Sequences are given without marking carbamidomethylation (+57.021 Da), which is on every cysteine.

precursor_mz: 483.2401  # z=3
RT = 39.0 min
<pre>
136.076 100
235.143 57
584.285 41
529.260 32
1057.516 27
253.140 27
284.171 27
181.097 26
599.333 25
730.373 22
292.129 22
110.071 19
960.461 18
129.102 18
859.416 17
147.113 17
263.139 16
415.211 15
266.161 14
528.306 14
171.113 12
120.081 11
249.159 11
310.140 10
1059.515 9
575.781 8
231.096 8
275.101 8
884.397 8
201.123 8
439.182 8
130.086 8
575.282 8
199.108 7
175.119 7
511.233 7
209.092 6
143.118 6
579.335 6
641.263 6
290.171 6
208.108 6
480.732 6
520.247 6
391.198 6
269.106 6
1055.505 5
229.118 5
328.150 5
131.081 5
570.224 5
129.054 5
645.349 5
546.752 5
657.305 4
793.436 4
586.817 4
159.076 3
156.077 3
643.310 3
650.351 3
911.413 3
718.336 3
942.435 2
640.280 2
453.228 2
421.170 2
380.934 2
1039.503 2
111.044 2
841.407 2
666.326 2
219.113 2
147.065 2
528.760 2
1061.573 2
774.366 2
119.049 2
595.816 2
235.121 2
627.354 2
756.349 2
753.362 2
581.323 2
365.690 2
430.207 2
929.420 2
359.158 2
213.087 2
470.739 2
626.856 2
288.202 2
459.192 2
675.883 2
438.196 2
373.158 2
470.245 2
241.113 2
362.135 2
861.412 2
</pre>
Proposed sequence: VYQPTEMALMHK
Match confidence: high, 99%
Modified residues: none; Molecular formula: C64H102N16O18S2; Theoretical neutral mass: 1446.6999 Da; Precursor mass error: -1.0 ppm; Share of listed intensity explained: 68%; Bonds covered: 9 of 11; Protein's organism: Homo sapiens; Measured neutral mass: 1446.698 Da; Order not fixed by the main ion series: V1-Y2, A8-L9
Matched peaks: Imm-H = 110.071, y1-H2O = 129.102, y1-NH3 = 130.086, Imm-Y = 136.076, y1 = 147.113, internal-PT-CO = 171.113, internal-PT-H2O = 181.097, internal-PT = 199.108, y3++ = 208.108, internal-TE-H2O = 213.087, internal-TE = 231.096, a2 = 235.143, internal-MH-CO = 241.113, b2 = 263.139, y2-H2O = 266.161, internal-MH = 269.106, y2 = 284.171, internal-YQ = 292.129, internal-PTE-H2O = 310.140, internal-PTE = 328.150, internal-TEM = 362.135, y6++ = 365.690, b3 = 391.198, y3 = 415.211, y7++ = 430.207, internal-ALMH = 453.228, internal-PTEM = 459.192, y8++ = 480.732, y9++ = 529.260, y10-H2O++ = 584.285, y5 = 599.333, internal-PTEMAL = 643.310, b6 = 718.336, y6 = 730.373, y7-H2O = 841.407, y7 = 859.416, y8 = 960.461, y9-H2O = 1039.503, y9 = 1057.516

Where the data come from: The sample is from Homo sapiens. Note that fragmentation was by HCD.